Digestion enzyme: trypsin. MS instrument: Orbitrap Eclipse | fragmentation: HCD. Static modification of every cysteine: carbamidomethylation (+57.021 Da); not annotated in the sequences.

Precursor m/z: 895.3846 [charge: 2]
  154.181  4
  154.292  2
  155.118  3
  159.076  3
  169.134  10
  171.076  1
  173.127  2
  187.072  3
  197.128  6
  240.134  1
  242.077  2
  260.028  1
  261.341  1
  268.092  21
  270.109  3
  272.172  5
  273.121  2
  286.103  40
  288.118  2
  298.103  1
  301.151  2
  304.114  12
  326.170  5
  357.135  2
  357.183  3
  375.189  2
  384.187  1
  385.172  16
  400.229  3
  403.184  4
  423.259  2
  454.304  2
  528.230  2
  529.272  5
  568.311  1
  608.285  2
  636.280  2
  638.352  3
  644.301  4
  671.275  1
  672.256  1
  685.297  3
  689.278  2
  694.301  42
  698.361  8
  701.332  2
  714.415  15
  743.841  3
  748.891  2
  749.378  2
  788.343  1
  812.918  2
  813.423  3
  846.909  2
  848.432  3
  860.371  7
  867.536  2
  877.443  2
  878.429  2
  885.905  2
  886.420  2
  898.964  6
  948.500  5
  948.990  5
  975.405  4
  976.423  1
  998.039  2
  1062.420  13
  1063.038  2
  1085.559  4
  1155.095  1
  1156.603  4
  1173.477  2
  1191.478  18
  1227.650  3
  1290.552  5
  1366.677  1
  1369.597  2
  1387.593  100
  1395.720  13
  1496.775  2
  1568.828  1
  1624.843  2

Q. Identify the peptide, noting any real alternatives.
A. DSTVPVESDTDDEGAPR
How sure: 99%
Runners-up: none

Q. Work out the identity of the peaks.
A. y2 272.172 | y4 400.229 | y5 529.272 | y6 644.301 | y8 860.371 | y9 975.405 | y10 1062.420 | y11 1191.478 | y12 1290.552 | y13 1387.593 | y13 2+ 694.301 | y14 2+ 743.841 | b3 304.114 | b4 403.184 | y11-H2O 1173.477 | y13-H2O 1369.597 | y13-H2O 2+ 685.297 | b3-H2O 286.103 | b4-H2O 385.172 | a4 375.189 | VP-CO internal 169.134 | VP internal 197.128 | PVE internal 326.170 | PVESD internal 528.230
Probable second peptide in the scan: DATSGQEVVTAGATPAAAGEGQPPSTGKK [z=3] - b2 187.072 | b3 288.118 | b7 689.278 | y7 714.415 | b8 788.343 | y11 1085.559 | y12 1156.603 | y15 1395.720 | y16 1496.775